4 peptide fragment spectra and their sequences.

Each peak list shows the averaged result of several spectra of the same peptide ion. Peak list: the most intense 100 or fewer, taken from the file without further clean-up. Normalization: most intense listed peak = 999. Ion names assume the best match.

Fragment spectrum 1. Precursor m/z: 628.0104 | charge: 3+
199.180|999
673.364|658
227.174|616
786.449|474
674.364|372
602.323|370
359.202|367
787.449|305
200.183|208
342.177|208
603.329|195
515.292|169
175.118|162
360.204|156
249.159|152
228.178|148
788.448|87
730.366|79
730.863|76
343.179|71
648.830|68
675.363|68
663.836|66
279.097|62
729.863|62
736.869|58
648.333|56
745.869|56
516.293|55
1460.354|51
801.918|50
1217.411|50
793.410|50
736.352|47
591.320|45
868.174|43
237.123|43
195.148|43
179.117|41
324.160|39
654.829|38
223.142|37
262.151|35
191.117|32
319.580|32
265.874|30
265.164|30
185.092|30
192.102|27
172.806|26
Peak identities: y1+ = 175.118, y2+ = 262.151, y3+ = 359.202, y5+ = 515.292, y6+ = 602.323, y7+ = 673.364, y8+ = 786.449, b2+ = 227.174, y3-NH3+ = 342.177, a2+ = 199.180, internal-PS = 185.092, internal-YD = 279.097, a2+ M+1 = 200.183, b2+ M+1 = 228.178, y3-NH3+ M+1 = 343.179, y3+ M+1 = 360.204, y5+ M+1 = 516.293, y6+ M+1 = 603.329, y7+ M+1 = 674.364, y7+ M+2 = 675.363, y8+ M+1 = 787.449, y8+ M+2 = 788.448
Ranked matches:
1. LLIYDTSK[Hex]LASGVPSR | high, 99%

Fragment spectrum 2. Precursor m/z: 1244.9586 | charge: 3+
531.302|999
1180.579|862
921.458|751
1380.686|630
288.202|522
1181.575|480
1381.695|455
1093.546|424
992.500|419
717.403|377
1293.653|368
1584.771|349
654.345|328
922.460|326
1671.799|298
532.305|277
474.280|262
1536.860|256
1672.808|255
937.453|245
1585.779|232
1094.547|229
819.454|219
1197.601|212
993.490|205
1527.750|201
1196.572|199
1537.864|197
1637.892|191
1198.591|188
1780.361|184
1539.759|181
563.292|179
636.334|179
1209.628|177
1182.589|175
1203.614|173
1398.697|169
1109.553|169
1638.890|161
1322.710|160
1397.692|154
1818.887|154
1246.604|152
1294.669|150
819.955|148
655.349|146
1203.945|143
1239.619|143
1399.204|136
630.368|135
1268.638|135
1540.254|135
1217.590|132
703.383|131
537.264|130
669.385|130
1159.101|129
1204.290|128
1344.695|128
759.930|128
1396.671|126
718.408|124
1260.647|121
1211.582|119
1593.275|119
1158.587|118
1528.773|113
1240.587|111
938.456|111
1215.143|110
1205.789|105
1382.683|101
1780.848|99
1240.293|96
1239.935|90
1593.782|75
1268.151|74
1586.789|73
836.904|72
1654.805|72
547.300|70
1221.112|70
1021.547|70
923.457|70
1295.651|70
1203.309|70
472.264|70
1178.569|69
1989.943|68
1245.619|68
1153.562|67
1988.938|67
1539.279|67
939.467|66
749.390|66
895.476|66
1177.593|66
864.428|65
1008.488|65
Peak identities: y2+ = 288.202, y3+ = 474.280, y4+ = 531.302, y5+ = 630.368, y6+ = 717.403, y7+ = 864.428, y8+ = 921.458, y9+ = 992.500, y10+ = 1093.546, y11+ = 1180.579, y12+ = 1293.653, y13+ = 1380.686, y14+ = 1527.750, y15+ = 1584.771, y16+ = 1671.799, y17+ = 1818.887, b7+ = 654.345, b9+ = 895.476, y16-NH3+ = 1654.805, b6-H2O+ = 537.264, b7-H2O+ = 636.334, b23-H2O++ = 1211.582, b24-H2O++ = 1268.151, b24-NH3++ = 1268.638, b27-H2O++ = 1397.692, b31-NH3++ = 1593.275, y4+ M+1 = 532.305, b7+ M+1 = 655.349, y6+ M+1 = 718.408, y8+ M+1 = 922.460, y8+ M+2 = 923.457, y9+ M+1 = 993.490, y10+ M+1 = 1094.547, y11+ M+1 = 1181.575, y11+ M+2 = 1182.589, y12+ M+1 = 1294.669, y12+ M+2 = 1295.651, y13+ M+1 = 1381.695, y13+ M+2 = 1382.683, y14+ M+1 = 1528.773, y15+ M+1 = 1585.779, y15+ M+2 = 1586.789, b31-NH3++ M+1 = 1593.782, y16+ M+1 = 1672.808
Ranked matches:
1. ESGPALVKP[Oxidation]TQTLTLTC[Carbamidomethyl]TFSGFSLSTAGM[Oxidation]SVGWIR | high, 99%

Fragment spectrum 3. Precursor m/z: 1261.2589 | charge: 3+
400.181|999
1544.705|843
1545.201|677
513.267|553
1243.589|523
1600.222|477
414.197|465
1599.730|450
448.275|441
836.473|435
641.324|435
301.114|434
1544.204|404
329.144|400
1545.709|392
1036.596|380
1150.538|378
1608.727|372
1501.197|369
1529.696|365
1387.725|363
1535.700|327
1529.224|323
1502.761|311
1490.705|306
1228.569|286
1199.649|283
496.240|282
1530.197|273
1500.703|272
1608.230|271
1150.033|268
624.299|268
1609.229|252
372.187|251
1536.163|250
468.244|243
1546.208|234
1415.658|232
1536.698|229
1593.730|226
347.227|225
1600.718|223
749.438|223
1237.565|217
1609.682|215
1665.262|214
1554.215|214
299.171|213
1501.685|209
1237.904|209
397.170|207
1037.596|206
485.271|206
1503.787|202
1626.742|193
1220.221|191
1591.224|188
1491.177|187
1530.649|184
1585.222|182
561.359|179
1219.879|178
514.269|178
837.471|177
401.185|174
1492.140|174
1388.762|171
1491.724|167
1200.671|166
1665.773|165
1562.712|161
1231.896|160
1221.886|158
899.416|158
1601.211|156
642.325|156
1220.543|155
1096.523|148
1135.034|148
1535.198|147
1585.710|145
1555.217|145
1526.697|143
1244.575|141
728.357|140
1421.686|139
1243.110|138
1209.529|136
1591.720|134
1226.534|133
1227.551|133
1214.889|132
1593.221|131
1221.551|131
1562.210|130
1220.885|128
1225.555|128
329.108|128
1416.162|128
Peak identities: y3+ = 347.227, y4+ = 448.275, y5+ = 561.359, y7+ = 749.438, y8+ = 836.473, y10+ = 1036.596, y11+ = 1199.649, y13+ = 1387.725, y14+ = 1502.761, b3+ = 329.144, b4+ = 400.181, b5+ = 513.267, b6+ = 641.324, b7+ = 728.357, b9+ = 899.416, y28-H2O++ = 1562.210, y29-NH3++ = 1626.742, b5-NH3+ = 496.240, b6-NH3+ = 624.299, b12-NH3+ = 1226.534, a4+ = 372.187, a5+ = 485.271, internal-NAL = 299.171, internal-DNA = 301.114, internal-DNAL = 414.197, b4+ M+1 = 401.185, b5+ M+1 = 514.269, b6+ M+1 = 642.325, y8+ M+1 = 837.471, y10+ M+1 = 1037.596, y11+ M+1 = 1200.671, b12-NH3+ M+1 = 1227.551, y14+ M+1 = 1503.787, y28-H2O++ M+1 = 1562.712
Ranked matches:
1. VDNALQSGNSQESVTEQDSK[Hex]DSTYSLSSTLTLSK | high, 99%

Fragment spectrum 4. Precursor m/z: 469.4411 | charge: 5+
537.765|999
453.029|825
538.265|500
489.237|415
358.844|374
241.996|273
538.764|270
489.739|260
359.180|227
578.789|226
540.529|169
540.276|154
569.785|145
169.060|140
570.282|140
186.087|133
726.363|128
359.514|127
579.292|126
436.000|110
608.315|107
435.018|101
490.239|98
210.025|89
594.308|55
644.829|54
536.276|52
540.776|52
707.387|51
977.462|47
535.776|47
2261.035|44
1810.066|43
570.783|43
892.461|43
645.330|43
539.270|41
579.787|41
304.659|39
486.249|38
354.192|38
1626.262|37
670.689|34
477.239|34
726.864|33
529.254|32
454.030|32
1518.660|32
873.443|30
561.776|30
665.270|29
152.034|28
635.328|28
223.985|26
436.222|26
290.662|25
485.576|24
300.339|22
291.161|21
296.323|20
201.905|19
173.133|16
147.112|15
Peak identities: y1+ = 147.112, y8+ = 977.462, y8++ = 489.237, y9++ = 537.765, y9+++ = 358.844, y10++ = 594.308, y11++ = 644.829, y12++ = 726.363, b2+ = 186.087, b8+ = 892.461, b10++ = 578.789, b11++ = 635.328, y9-NH3++ = 529.254, b2-NH3+ = 169.060, b10-H2O++ = 569.785, internal-PREPQ = 608.315, internal-PREPQV = 707.387, y9+++ M+1 = 359.180, y9+++ M+2 = 359.514, y8++ M+1 = 489.739, y8++ M+2 = 490.239, y9++ M+1 = 538.265, y9++ M+2 = 538.764, y9++ M+3 = 539.270, b10-H2O++ M+1 = 570.282, b10-H2O++ M+2 = 570.783, b10++ M+1 = 579.292, b10++ M+2 = 579.787, y11++ M+1 = 645.330, y12++ M+1 = 726.864
Ranked matches:
1. GQPREPQVYTLPPSREEMTK | fairly high, 90%

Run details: Precursors were fragmented using HCD.